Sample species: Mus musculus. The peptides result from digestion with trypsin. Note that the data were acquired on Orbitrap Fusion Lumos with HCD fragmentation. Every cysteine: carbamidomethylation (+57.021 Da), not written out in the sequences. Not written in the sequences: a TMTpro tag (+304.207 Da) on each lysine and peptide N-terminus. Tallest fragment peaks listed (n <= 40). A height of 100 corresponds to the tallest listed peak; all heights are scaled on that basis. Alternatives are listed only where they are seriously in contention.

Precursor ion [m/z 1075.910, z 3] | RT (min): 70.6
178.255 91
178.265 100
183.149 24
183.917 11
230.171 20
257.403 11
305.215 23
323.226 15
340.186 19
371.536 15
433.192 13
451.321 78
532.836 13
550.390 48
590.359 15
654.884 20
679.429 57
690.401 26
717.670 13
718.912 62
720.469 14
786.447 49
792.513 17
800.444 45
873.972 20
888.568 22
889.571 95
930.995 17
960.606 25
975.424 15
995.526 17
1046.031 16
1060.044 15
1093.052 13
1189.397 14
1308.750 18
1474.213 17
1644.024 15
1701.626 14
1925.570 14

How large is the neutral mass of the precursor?
Neutral mass: 3224.708 Da; formula: (m/z − 1.00728) × 3.

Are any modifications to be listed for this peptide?
Yes. Modification(s): oxidation on M14.

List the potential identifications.
WKAANEAGYFNEEM(+15.99)APIEVK (99%)

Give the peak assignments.
whole tag	305.215
int PIE	340.186
y(1)+	451.321
y(2)+	550.390
b(5)++	590.359
b(6)++	654.884
y(3)+	679.429
b(7)++	690.401
b(8)++	718.912
y(4)+	792.513
b(9)++	800.444
b(10)++	873.972
y(5)+	889.571
b(11)++	930.995
y(6)+	960.606
b(12)++	995.526
b(13)++	1060.044
b(6)+	1308.750